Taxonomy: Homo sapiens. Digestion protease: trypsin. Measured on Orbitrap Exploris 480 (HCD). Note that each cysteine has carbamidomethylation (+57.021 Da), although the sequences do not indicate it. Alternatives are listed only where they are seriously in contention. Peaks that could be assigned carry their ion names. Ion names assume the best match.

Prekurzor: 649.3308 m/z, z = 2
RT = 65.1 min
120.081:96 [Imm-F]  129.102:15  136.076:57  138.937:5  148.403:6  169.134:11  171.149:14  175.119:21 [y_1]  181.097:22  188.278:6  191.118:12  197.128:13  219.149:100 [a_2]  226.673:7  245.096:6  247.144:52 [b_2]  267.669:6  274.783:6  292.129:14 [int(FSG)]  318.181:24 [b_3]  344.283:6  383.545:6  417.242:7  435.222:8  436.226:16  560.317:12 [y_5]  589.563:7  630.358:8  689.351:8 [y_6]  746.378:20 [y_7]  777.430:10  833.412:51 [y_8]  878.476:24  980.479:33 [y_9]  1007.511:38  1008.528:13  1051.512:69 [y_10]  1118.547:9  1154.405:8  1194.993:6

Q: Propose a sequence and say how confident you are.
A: FVAFSGEGQSLR
P(correct): 99%